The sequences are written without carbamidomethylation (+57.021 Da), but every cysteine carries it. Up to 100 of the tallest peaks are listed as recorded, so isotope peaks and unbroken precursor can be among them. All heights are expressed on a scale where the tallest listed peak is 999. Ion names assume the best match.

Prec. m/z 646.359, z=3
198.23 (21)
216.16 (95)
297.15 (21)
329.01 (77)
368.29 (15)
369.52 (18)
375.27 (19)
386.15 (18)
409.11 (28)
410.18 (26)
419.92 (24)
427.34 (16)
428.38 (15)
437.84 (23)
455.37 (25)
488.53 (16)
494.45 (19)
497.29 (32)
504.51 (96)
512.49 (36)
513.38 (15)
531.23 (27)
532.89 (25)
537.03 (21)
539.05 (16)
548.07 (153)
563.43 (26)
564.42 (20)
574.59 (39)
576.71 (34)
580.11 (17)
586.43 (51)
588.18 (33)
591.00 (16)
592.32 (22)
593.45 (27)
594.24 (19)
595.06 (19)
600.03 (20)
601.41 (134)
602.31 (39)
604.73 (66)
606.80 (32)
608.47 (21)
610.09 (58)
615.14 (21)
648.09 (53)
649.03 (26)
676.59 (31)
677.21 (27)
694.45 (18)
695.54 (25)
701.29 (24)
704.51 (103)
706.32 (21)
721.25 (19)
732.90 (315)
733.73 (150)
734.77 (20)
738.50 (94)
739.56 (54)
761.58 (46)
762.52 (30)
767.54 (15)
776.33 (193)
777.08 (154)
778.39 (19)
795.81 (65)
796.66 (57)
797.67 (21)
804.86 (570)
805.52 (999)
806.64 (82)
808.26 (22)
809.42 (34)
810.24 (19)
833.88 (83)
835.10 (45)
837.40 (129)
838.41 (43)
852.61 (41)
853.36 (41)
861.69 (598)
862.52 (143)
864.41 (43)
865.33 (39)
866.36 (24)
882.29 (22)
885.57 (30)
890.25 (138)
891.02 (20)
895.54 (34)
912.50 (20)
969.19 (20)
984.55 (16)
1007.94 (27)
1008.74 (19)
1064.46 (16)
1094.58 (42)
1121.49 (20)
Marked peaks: -
Top hit: no peptide assigned

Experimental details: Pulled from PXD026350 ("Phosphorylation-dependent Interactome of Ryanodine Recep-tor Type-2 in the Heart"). Material from Mus musculus was analysed. Ventricular lysates immunoprecipitated (anti-RyR2, IgG or beads only) on Protein G agarose, SDS-PAGE, lanes cut into 10 slices, in-gel digestion; nanoLC-MS/MS on LTQ Orbitrap Discovery; MaxQuant LFQ and Proteome Discoverer PSM counts. Recorded for this sample: material: heart ventricle lysate. Protein cleavage by trypsin. Acquisition: CID on LTQ Orbitrap Discovery. Expect fragment mass errors of up to 0.5 m/z.